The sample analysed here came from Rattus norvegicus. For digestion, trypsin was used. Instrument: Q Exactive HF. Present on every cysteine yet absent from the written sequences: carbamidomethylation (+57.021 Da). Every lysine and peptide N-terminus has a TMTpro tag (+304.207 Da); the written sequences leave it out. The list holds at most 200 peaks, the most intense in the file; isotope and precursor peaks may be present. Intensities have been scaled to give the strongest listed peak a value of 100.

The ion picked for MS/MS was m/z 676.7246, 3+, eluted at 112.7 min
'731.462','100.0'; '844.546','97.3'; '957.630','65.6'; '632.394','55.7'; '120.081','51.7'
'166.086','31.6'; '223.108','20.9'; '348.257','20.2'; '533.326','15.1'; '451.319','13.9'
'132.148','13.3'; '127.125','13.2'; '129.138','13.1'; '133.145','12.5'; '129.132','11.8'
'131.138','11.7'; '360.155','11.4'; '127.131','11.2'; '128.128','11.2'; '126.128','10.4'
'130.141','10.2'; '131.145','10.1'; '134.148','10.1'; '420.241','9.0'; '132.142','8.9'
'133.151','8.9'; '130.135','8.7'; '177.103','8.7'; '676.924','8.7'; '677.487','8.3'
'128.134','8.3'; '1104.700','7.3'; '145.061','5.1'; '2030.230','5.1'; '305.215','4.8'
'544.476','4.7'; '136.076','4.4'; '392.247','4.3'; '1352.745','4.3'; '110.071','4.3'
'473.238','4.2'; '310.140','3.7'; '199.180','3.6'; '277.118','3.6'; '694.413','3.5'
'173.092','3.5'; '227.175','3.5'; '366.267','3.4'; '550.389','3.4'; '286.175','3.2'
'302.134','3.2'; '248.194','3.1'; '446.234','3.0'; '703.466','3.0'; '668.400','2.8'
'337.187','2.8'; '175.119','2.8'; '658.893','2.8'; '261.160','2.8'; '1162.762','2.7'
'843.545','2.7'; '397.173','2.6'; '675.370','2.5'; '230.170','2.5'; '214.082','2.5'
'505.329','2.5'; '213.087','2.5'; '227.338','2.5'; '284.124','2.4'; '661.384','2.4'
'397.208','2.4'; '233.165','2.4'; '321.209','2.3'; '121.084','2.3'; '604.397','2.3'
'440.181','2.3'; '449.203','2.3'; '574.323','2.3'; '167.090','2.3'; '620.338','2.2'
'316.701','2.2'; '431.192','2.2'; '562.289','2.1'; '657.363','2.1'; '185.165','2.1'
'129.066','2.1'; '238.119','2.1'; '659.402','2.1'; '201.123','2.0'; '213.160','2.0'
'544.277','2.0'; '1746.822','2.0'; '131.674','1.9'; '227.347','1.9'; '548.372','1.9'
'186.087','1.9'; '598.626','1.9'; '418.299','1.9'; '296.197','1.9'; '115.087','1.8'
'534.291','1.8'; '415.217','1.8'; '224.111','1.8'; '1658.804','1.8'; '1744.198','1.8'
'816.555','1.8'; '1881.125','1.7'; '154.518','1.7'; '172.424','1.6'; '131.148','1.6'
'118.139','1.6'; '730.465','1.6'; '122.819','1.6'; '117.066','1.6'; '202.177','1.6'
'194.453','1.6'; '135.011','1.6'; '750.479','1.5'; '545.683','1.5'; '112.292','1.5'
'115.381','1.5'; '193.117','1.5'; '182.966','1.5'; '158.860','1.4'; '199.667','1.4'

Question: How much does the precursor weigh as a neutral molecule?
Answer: M = (m/z − 1.00728) × 3 = 2027.152 Da.

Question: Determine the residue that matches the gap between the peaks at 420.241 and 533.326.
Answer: Between the peaks lies a gap of 113.085, matching leucine or isoleucine (L/I), for which the residue mass is 113.084.

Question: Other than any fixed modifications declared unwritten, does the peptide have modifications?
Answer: No, nothing to report.

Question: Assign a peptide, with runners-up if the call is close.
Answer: DLVVLLFETALLSSGF (prob. 0.99)

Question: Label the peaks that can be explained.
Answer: 731.462 is b4 | 844.546 is b5 | 957.630 is b6 | 632.394 is b3 | 120.081 is imm F | 166.086 is y1 | 223.108 is y2 | 533.326 is b2 | 132.148 is tag reporter | 127.125 is tag reporter | 129.138 is tag reporter | 133.145 is tag reporter | 129.132 is tag reporter | 131.138 is tag reporter | 127.131 is tag reporter | 128.128 is tag reporter | 126.128 is tag reporter | 130.141 is tag reporter | 131.145 is tag reporter | 134.148 is tag reporter | 420.241 is b1 | 132.142 is tag reporter | 133.151 is tag reporter | 130.135 is tag reporter | 128.134 is tag reporter | 1104.700 is b7 | 145.061 is internal SG | 305.215 is whole tag | 392.247 is a1 | 310.140 is y3 | 199.180 is internal LL-CO | 277.118 is internal FE | 173.092 is internal TA | 227.175 is internal LL | 286.175 is internal TAL | 302.134 is internal ETA | 703.466 is a4 | 261.160 is internal LF | 397.173 is y4 | 505.329 is a2 | 284.124 is internal ETA-H2O | 233.165 is internal LF-CO | 121.084 is imm F iso1 | 604.397 is a3 | 449.203 is internal FETA | 167.090 is y1 iso1 | 185.165 is internal LV-CO | 201.123 is internal LS | 213.160 is internal LV | 415.217 is internal ETAL | 224.111 is y2 iso1 | 816.555 is a5 | 131.148 is tag reporter | 117.066 is internal SG-CO